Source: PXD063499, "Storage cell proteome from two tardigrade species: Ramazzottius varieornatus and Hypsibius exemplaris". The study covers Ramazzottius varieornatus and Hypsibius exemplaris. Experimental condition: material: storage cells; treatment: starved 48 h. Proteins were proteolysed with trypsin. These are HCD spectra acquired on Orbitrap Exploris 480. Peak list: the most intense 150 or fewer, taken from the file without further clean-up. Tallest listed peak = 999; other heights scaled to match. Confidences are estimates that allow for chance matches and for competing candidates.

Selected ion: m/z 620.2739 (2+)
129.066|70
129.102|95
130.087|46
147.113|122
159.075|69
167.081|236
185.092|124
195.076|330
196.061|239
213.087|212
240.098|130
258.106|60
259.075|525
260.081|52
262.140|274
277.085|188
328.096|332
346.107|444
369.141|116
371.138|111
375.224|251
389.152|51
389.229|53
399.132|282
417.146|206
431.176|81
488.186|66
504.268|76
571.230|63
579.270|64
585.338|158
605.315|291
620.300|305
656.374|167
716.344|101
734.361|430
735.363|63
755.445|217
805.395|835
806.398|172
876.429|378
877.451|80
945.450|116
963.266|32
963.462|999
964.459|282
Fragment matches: y1 (147.113), y2 (262.140), y3 (375.224), y4 (504.268), y5 (605.315), y6 (734.361), y7 (805.395), y8 (876.429), y9 (963.462), b2 (277.085), y1-H2O (129.102), y1-NH3 (130.087), y6-H2O (716.344), y9-H2O (945.450), b2-CH4SO (213.087), b2-H2O (259.075), b3-H2O (346.107), b4-H2O (417.146), b5-H2O (488.186), int SA (159.075), int AETE (431.176), b2-H2O+i (260.081), y6+i (735.363), y7+i (806.398), y9+i (964.459)
Top hit: EM[Oxidation]SAAETELDK (prob. 99%)
Modifications: oxidation on M2; Error: -0.3 ppm; Share of listed intensity explained: 66%; Cleavages seen: 9 of 10; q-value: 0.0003; Protein: Uncharacterized protein (RvY_05121-1, A0A1D1UXI8); Position in protein: 174-184; Species: Ramazzottius varieornatus; Neutral mass: 1238.533 Da; Residues whose order the peaks leave open: E1-M2